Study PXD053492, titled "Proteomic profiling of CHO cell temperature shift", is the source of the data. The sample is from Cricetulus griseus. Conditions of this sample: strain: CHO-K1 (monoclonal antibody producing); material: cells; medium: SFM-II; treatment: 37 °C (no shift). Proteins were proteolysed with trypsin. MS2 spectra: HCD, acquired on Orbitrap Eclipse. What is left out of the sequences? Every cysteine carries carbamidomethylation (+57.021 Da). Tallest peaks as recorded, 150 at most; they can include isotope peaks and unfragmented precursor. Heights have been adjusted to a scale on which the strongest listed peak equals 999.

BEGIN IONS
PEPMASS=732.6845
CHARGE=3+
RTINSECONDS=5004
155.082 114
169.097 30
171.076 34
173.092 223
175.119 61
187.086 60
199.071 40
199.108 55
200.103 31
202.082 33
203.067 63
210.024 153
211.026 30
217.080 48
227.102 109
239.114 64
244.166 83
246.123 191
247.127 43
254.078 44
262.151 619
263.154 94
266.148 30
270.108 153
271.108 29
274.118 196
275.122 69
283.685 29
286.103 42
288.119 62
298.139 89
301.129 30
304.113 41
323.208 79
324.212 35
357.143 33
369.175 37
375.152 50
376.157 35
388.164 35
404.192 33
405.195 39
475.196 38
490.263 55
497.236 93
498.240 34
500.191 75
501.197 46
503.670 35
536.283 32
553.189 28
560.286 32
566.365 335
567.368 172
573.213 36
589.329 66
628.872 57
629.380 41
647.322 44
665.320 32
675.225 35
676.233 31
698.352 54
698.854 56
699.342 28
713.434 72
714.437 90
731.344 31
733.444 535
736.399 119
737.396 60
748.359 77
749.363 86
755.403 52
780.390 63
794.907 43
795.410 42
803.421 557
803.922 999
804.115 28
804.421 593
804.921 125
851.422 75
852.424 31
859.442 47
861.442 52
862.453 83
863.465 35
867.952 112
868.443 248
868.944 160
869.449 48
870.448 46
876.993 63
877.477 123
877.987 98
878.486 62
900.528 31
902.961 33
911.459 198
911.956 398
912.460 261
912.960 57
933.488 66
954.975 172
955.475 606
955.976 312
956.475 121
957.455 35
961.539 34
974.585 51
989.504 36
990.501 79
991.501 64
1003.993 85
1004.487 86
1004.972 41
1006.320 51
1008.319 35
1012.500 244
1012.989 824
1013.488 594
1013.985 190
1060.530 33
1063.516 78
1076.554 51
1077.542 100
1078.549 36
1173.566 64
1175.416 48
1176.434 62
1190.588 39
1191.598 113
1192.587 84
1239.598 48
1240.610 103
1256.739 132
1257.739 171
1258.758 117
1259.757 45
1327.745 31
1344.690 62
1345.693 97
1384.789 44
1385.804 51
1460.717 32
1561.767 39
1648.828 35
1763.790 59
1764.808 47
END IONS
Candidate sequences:
  ATDSSEPLRPYQDFVIDSR, probability 99%
Mods: none; Chemical formula: C95H146N26O34; Calculated mass: 2195.0495 Da; Bond coverage: 13 of 18; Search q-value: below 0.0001; Source protein: CCA tRNA nucleotidyltransferase 1, mitochondrial (Trnt1, G3H337); Residues: 336-354; Taxon: Cricetulus griseus; Measured neutral mass: 2195.032 Da
Assigned peaks: [(155.082, "b2-H2O"), (173.092, "b2"), (175.119, "y1"), (262.151, "y2"), (263.154, "y2 isotope"), (270.108, "b3-H2O"), (271.108, "b3-H2O isotope"), (286.103, "int(TDS-H2O)"), (288.119, "b3"), (304.113, "int(TDS)"), (357.143, "b4-H2O"), (375.152, "b4"), (490.263, "y4"), (573.213, "b6-H2O"), (589.329, "y5"), (698.352, "y11++"), (698.854, "y11++ isotope"), (736.399, "y6"), (737.396, "y6 isotope"), (794.907, "y13-NH3++"), (795.410, "y13-NH3++ isotope"), (803.421, "y13++"), (803.922, "y13++ isotope"), (804.421, "y13++ 2nd isotope"), (804.921, "y13++ 3rd isotope"), (851.422, "y7"), (852.424, "y7 isotope"), (867.952, "y14++"), (911.459, "y15++"), (911.956, "y15++ isotope"), (912.460, "y15++ 2nd isotope"), (912.960, "y15++ 3rd isotope"), (954.975, "y16++"), (957.455, "b9"), (1239.598, "y10")]